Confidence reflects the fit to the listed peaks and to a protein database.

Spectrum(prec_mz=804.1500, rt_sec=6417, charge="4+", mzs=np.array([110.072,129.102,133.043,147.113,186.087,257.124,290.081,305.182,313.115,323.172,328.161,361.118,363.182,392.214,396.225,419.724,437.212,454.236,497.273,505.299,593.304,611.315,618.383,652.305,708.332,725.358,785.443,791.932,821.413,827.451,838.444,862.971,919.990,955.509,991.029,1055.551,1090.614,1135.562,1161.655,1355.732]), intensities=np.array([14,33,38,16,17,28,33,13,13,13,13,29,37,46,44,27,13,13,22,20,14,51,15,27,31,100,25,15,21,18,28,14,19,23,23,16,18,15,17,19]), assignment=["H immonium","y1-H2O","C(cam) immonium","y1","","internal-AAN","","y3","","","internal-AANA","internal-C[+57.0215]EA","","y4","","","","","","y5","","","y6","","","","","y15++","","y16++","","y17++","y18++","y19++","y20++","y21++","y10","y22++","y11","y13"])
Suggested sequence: [+42.0106]-M[+15.9949]VAAATNNLC[+57.0215]EAANAAVQGHASQEKLISSAK (high, 99%)
Mods: acetylation on the N-terminus, oxidation on M1 and carbamidomethylation on C10
Formula: C132H221N41O48S2
Theoretical neutral mass: 3212.5554 Da
Precursor mass error: +4.8 ppm
Cleavages seen: 16 of 30
Protein match: Talin-1 (TLN1, Q9Y490)
Location: 2399-2429
Species: Homo sapiens
Residues the ladder does not order: M1-L9, V17-Q18, G19-H20, S22-K25, S29-A30

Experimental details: This one is from Homo sapiens. Conditions of this sample: material: peripheral blood mononuclear cells; treatment: inflammatory stimulation; extract: cytoplasmic protein fraction; method: Q Exactive, shotgun LC-MS/MS. Enzyme: trypsin. Frag. method: HCD.